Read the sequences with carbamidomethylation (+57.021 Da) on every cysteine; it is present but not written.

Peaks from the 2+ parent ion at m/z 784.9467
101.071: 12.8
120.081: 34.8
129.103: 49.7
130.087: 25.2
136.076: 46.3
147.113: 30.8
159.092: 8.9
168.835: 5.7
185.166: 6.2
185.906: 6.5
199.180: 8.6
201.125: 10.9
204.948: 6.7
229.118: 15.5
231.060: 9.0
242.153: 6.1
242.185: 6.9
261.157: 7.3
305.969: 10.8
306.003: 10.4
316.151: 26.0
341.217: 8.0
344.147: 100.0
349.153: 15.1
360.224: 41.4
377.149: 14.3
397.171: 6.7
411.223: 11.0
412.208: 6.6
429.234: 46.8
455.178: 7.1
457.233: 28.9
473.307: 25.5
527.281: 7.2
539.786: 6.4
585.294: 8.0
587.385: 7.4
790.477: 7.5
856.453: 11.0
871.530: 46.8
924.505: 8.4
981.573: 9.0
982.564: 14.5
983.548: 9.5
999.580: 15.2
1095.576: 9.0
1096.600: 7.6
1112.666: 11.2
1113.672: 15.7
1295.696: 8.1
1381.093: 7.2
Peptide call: LN(deam)DIIQGLDIINVK
Conf.: 0.98
Chemical formula: C70H121N17O23
Mass error: -2.1 ppm
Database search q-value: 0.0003
Protein: UDP-N-acetylmuramoyl-L-alanyl-D-glutamate--2,6-diaminopimelate ligase (murE, Q182Z8)
Position in protein: 3-16
Species: Clostridioides difficile
Stretches of unproven order: L1-N2, G7-I10, N12-V13
Peak identities: b3 = 344.15, y1-H2O = 129.10, y8 = 871.53, a4 = 429.23, y3 = 360.22, y1 = 147.11, b4 = 457.23, a3 = 316.15, y4 = 473.31, y1-NH3 = 130.09, b2 = 229.12, y9 = 999.58, y9-NH3 = 982.56, immonium Q = 101.07, y10 = 1112.67, a2 = 201.13, internal N(deam)D = 231.06, y9-H2O = 981.57, internal IIN = 341.22, b10 = 1096.60

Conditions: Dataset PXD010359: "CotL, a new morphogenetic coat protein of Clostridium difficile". Source species: Clostridioides difficile 630. Proteins were cut into peptides with trypsin. Tandem mass spectra were obtained on Q Exactive HF by means of HCD fragmentation.